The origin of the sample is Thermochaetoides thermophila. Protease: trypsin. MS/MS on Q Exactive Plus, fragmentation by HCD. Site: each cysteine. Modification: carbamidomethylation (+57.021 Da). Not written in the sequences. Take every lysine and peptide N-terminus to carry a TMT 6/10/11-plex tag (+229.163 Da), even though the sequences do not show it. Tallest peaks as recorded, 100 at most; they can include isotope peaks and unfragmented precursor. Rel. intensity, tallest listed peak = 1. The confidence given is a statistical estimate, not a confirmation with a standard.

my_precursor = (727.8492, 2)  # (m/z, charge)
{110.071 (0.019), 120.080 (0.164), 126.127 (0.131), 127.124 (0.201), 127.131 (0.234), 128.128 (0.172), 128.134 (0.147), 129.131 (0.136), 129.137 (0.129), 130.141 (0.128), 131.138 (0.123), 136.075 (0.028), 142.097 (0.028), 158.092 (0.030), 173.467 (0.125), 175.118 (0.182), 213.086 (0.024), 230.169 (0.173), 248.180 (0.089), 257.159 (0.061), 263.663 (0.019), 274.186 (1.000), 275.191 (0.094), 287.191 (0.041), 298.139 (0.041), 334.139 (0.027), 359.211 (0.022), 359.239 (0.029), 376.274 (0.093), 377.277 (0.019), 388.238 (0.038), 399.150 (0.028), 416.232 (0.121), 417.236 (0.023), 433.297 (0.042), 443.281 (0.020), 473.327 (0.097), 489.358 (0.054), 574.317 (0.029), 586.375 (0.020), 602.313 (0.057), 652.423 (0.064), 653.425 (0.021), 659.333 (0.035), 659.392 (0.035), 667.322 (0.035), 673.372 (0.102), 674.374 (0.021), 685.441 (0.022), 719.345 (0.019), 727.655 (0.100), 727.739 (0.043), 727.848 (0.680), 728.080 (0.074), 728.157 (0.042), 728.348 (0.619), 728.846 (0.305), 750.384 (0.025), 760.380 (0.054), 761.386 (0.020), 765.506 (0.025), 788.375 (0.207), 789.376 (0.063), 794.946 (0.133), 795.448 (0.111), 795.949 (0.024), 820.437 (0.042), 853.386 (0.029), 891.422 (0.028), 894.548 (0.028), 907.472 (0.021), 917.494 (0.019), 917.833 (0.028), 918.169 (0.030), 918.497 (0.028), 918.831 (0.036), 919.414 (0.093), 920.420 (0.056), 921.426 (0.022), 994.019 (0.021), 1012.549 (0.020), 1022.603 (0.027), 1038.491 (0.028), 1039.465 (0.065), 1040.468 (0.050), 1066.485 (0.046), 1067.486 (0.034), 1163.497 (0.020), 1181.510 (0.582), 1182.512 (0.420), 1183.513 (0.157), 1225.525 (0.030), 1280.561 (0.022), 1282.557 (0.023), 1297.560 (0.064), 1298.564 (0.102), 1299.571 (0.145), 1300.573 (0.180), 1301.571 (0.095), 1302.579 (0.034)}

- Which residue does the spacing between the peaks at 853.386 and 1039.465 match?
  The difference is 186.079, which corresponds to tryptophan (W), residue mass 186.079.

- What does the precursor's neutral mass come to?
  1453.684 Da, i.e. (m/z − 1.00728) × 2.

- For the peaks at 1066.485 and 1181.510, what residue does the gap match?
  Peak-to-peak difference 115.025; matches aspartate (D), residue mass 115.027.

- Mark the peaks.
  120.08 imm(F), 126.13 tag reporter, 127.12 tag reporter, 127.13 tag reporter, 128.13 tag reporter, 128.13 tag reporter, 129.13 tag reporter, 129.14 tag reporter, 130.14 tag reporter, 131.14 tag reporter, 158.09 y1-NH3+, 175.12 y1+, 230.17 cleaved tag, 257.16 y2-NH3+, 274.19 y2+, 275.19 y2+ isotope, 287.19 b1+, 388.24 a2+, 416.23 b2+, 417.24 b2+ isotope, 574.32 a3+, 602.31 b3+, 659.33 b4+, 667.32 y5+, 727.85 prec++, 728.35 prec++ isotope, 728.85 prec++ 2nd isotope, 760.38 a5+, 761.39 a5+ isotope, 788.38 b5+, 789.38 b5+ isotope, 853.39 y7+, 891.42 a6+, 919.41 b6+, 920.42 b6+ isotope, 921.43 b6+ 2nd isotope, 1038.49 a7+, 1039.47 y8+, 1040.47 y8+ isotope, 1066.49 b7+, 1067.49 b7+ isotope, 1163.50 b8-H2O+, 1181.51 b8+, 1182.51 b8+ isotope, 1183.51 b8+ 2nd isotope

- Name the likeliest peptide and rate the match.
  GEWGEMFDVR (prob. 99%)

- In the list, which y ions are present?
  y1, y2, y5, y7 and y8.